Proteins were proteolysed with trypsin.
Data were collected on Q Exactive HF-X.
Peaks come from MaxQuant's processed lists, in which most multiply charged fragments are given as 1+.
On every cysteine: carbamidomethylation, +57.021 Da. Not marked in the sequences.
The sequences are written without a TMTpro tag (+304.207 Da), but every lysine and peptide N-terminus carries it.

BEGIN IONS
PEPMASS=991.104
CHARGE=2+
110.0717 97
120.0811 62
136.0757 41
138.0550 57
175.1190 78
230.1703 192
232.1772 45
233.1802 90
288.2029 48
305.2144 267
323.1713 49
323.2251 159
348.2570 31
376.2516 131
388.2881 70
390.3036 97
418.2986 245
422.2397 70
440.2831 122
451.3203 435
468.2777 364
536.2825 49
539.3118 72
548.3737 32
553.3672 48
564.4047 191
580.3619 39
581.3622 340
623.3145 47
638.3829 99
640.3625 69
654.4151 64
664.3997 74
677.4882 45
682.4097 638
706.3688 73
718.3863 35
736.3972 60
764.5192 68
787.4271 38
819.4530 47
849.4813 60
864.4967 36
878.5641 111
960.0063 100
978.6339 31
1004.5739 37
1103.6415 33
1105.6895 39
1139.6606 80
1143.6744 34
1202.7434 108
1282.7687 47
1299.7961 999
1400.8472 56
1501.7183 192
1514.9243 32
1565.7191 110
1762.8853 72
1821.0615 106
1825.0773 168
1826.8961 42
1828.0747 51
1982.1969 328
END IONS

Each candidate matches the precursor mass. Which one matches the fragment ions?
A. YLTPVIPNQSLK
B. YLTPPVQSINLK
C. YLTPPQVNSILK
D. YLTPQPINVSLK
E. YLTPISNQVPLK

It is C, YLTPPQVNSILK.

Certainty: secure
Identified fragments:
ion	m/z
immonium Y	136.08
whole tag	305.21
int PPQ	323.17
int PPQV	422.24
a1	440.28
y1	451.32
b1	468.28
int PPQVN	536.28
a2	553.37
y2	564.40
b2	581.36
int PPQVNS	623.31
a3	654.42
b3-H2O	664.40
y3	677.49
b3	682.41
y4	764.52
y5	878.56
b6	1004.57
b7	1103.64
y7	1105.69
y8	1202.74
y9-NH3	1282.77
y9	1299.80
y10	1400.85